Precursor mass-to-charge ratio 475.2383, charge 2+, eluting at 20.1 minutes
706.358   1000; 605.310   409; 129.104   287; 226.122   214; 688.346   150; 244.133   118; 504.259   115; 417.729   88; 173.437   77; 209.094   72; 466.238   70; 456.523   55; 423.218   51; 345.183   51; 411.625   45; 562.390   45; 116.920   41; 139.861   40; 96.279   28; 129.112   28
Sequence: DKTTNQSR
Confidence: 99%
Could also be: none close
Modified residues: none
Calculated mass: 948.4625 Da
Mass error: -0.4 ppm
Explained intensity: 74%
Backbone bonds with an ion: 4 of 7
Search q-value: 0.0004
Source protein: DAZ-associated protein 1 (DAZAP1, Q96EP5)
Measured neutral mass: 948.462 Da
Residues the ladder does not order: N5-R8
Fragment matches:
y6	706.358
y5	605.310
b2-H2O	226.122
y6-H2O	688.346
b2	244.133
y4	504.259
y7++	417.729
prec-H2O++	466.238
b3	345.183

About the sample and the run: This one is from Homo sapiens. Conditions of this sample: strain: Huh7.5; material: hepatoma cells; treatment: transfected with eYFP-ATZ; extract: GFP-Trap pull-down of eYFP-ATZ. The proteins had been digested by trypsin. Acquired with HCD fragmentation.